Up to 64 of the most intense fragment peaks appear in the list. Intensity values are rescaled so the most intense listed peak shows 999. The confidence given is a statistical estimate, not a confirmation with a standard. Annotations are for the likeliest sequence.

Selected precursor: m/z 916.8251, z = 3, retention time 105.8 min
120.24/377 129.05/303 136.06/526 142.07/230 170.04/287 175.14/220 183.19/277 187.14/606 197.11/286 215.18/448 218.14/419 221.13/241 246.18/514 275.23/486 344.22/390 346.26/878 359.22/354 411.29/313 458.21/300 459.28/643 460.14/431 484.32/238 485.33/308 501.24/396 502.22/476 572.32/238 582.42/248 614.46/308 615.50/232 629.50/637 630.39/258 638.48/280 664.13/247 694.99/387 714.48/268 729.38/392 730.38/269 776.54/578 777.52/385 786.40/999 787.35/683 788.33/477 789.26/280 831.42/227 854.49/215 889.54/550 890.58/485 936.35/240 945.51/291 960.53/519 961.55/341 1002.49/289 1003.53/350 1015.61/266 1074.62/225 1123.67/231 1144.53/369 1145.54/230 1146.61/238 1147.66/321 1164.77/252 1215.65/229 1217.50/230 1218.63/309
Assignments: 120.24 immonium F, 136.06 immonium Y, 187.14 a2+, 197.11 b2-H2O+, 215.18 b2+, 218.14 y2+, 275.23 y3+, 344.22 b3-H2O+, 346.26 y4+, 459.28 y5+, 572.32 y6+, 629.50 y7+, 630.39 y7+ 13C, 729.38 y22+++, 776.54 y8+, 889.54 y9+, 936.35 y18++, 960.53 y10+, 961.55 y10+ 13C, 1015.61 b10+, 1123.67 y11+, 1215.65 b12+
Peptide candidates:
  ITFTTSAGVHAEPLAEYALFGLLAGAK	almost certain
Calculated monoisotopic mass: 2747.4534 Da | Source protein: D-isomer specific 2-hydroxyacid dehydrogenase, NAD-binding (MSMEG_3422, A0QXT8) | Residues: 114-140 | Taxon: Mycolicibacterium smegmatis | Order not fixed by the main ion series: I1-T2, F3-T5, S6-V9, A11-E12, P13-E16, A26-K27

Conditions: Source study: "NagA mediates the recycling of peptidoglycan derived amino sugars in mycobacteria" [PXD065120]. organism=Mycolicibacterium smegmatis. Conditions of this sample: material: whole cells; medium: Middlebrook 7H9; time: mid-exponential phase (OD600 0.8); genotype: wild type. Digestion: trypsin. The measurements were made on Orbitrap Fusion. Fragment tolerance: 0.5 m/z.